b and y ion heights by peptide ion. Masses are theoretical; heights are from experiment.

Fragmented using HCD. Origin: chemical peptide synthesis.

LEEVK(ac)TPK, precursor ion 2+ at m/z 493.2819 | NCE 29
ion 147.113: 4 "y1"
ion 243.134: 55 "b2"
ion 244.166: 24 "y2"
ion 258.163: 1 "y4^2"
ion 307.697: 2 "y5^2"
ion 345.213: 19 "y3"
ion 372.177: 12 "b3"
ion 436.740: 1 "y7^2"
ion 471.245: 1 "b4"
ion 515.319: 24 "y4"
ion 614.387: 25 "y5"
ion 743.430: 100 "y6"
ion 872.472: 37 "y7"

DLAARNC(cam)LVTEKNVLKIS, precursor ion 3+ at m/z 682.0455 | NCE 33
ion 106.050: 9 "y1"
ion 219.134: 82 "y2"
ion 229.118: 82 "b2"
ion 300.155: 27 "b3"
ion 347.229: 42 "y3"
ion 401.187: 49 "b7^2"
ion 401.263: 7 "y7^2"
ion 457.729: 24 "b8^2"
ion 460.313: 11 "y4"
ion 465.785: 2 "y8^2"
ion 507.263: 13 "b9^2"
ion 516.308: 11 "y9^2"
ion 527.294: 11 "b5"
ion 557.787: 13 "b10^2"
ion 622.309: 4 "b11^2"
ion 673.424: 13 "y6"
ion 743.378: 78 "b13^2"
ion 792.912: 80 "b14^2"
ion 801.367: 67 "b7"
ion 801.519: 9 "y7"
ion 849.454: 47 "b15^2"
ion 872.991: 4 "y15^2"
ion 913.501: 60 "b16^2"
ion 914.451: 91 "b8"
ion 1013.520: 100 "b9"
ion 1031.609: 22 "y9"
ion 1114.567: 29 "b10"
ion 1130.678: 7 "y10"
ion 1243.610: 42 "b11"
ion 1371.705: 7 "b12"

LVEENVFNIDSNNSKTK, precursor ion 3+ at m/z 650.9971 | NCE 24
ion 213.160: 25 "b2"
ion 248.160: 2 "y2"
ion 342.202: 3 "b3"
ion 389.706: 2 "y7^2"
ion 447.220: 1 "y8^2"
ion 503.762: 1 "y9^2"
ion 560.783: 2 "y10^2"
ion 634.318: 13 "y11^2"
ion 683.852: 3 "y12^2"
ion 684.356: 4 "b6"
ion 740.873: 11 "y13^2"
ion 778.405: 4 "y7"
ion 805.394: 15 "y14^2"
ion 852.415: 2 "b15^2"
ion 869.916: 100 "y15^2"
ion 893.432: 6 "y8"
ion 919.450: 13 "y16^2"
ion 1006.516: 2 "y9"
ion 1120.559: 3 "y10"
ion 1267.628: 4 "y11"

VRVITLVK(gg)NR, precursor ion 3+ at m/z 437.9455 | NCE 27
ion 175.119: 6 "y1"
ion 256.177: 3 "b2"
ion 266.154: 5 "y3^2"
ion 285.192: 7 "b5^2"
ion 289.162: 25 "y2"
ion 315.688: 15 "y4^2"
ion 341.734: 2 "b6^2"
ion 355.245: 6 "b3"
ion 372.230: 4 "y5^2"
ion 468.329: 16 "b4"
ion 531.300: 100 "y3"
ion 569.377: 53 "b5"
ion 630.368: 62 "y4"
ion 682.461: 75 "b6"
ion 743.452: 16 "y5"
ion 781.529: 11 "b7"
ion 844.500: 4 "y6"

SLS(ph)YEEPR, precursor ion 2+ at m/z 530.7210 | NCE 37
ion 175.119: 22 "y1"
ion 201.123: 32 "b2"
ion 272.172: 100 "y2"
ion 368.122: 2 "b3"
ion 401.214: 20 "y3"
ion 530.257: 49 "y4"
ion 693.320: 32 "y5"

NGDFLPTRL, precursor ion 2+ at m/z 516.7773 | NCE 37
ion 132.102: 2 "y1"
ion 172.072: 23 "b2"
ion 243.655: 3 "y4^2"
ion 287.099: 23 "b3"
ion 288.203: 2 "y2"
ion 389.251: 3 "y3"
ion 434.167: 2 "b4"
ion 486.303: 100 "y4"
ion 599.388: 22 "y5"
ion 746.456: 28 "y6"
ion 861.483: 8 "y7"
ion 918.504: 6 "y8"

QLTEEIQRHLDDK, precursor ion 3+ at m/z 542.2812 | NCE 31
ion 147.113: 28 "y1"
ion 189.087: 1 "y3^2"
ion 242.150: 9 "b2"
ion 262.140: 67 "y2"
ion 377.167: 10 "y3"
ion 392.209: 3 "y6^2"
ion 456.238: 13 "y7^2"
ion 490.251: 7 "y4"
ion 512.780: 16 "y8^2"
ion 568.296: 11 "b9^2"
ion 577.302: 40 "y9^2"
ion 627.310: 5 "y5"
ion 641.823: 38 "y10^2"
ion 682.352: 4 "b11^2"
ion 692.347: 100 "y11^2"
ion 714.367: 1 "b6"
ion 739.865: 8 "b12^2"
ion 748.889: 14 "y12^2"
ion 783.411: 2 "y6"
ion 911.469: 3 "y7"
ion 1153.596: 2 "y9"

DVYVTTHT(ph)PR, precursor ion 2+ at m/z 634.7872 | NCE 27
ion 175.119: 16 "y1"
ion 215.103: 19 "b2"
ion 272.172: 100 "y2"
ion 378.166: 47 "b3"
ion 396.674: 5 "y6^2"
ion 446.208: 13 "y7^2"
ion 453.186: 7 "y3"
ion 477.234: 10 "b4"
ion 527.740: 51 "y8^2"
ion 577.274: 12 "y9^2"
ion 578.282: 3 "b5"
ion 590.245: 11 "y4"
ion 679.330: 2 "b6"
ion 691.292: 18 "y5"
ion 792.340: 51 "y6"
ion 816.389: 2 "b7"
ion 891.408: 24 "y7"
ion 997.403: 22 "b8"
ion 1054.472: 15 "y8"

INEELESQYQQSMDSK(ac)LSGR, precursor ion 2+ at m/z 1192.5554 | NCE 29
ion 175.119: 11 "y1"
ion 228.134: 25 "b2"
ion 232.140: 31 "y2"
ion 319.172: 74 "y3"
ion 357.177: 26 "b3"
ion 432.257: 47 "y4"
ion 486.219: 62 "b4"
ion 599.304: 15 "b5"
ion 602.362: 14 "y5"
ion 689.394: 67 "y6"
ion 728.346: 18 "b6"
ion 804.421: 43 "y7"
ion 815.378: 11 "b7"
ion 935.461: 38 "y8"
ion 943.437: 14 "b8"
ion 1022.494: 100 "y9"
ion 1106.500: 7 "b9"
ion 1150.552: 72 "y10"
ion 1234.559: 11 "b10"
ion 1278.611: 84 "y11"
ion 1441.674: 97 "y12"
ion 1569.733: 26 "y13"
ion 1656.765: 56 "y14"
ion 1785.807: 28 "y15"
ion 1898.891: 5 "y16"

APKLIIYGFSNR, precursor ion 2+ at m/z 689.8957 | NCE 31
ion 169.097: 19 "b2"
ion 175.119: 7 "y1"
ion 289.162: 2 "y2"
ion 297.192: 30 "b3"
ion 376.194: 4 "y3"
ion 410.276: 61 "b4"
ion 523.262: 6 "y4"
ion 523.360: 34 "b5"
ion 580.284: 39 "y5"
ion 605.851: 20 "y10^2"
ion 636.444: 17 "b6"
ion 654.377: 22 "y11^2"
ion 743.347: 71 "y6"
ion 799.508: 7 "b7"
ion 856.431: 97 "y7"
ion 969.515: 100 "y8"
ion 1082.599: 63 "y9"
ion 1210.694: 23 "y10"

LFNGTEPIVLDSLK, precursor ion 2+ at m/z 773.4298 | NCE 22
ion 147.113: 4 "y1"
ion 260.197: 3 "y2"
ion 261.160: 61 "b2"
ion 347.229: 10 "y3"
ion 375.203: 32 "b3"
ion 432.224: 14 "b4"
ion 442.776: 3 "y8^2"
ion 462.256: 17 "y4"
ion 533.272: 13 "b5"
ion 557.821: 1 "y10^2"
ion 575.340: 23 "y5"
ion 586.332: 1 "y11^2"
ion 643.354: 69 "y12^2"
ion 662.314: 34 "b6"
ion 674.408: 12 "y6"
ion 716.888: 21 "y13^2"
ion 787.492: 2 "y7"
ion 872.451: 4 "b8"
ion 884.545: 100 "y8"
ion 971.520: 5 "b9"
ion 1013.588: 32 "y9"
ion 1084.604: 3 "b10"
ion 1114.635: 15 "y10"
ion 1171.657: 28 "y11"
ion 1199.631: 2 "b11"
ion 1285.700: 41 "y12"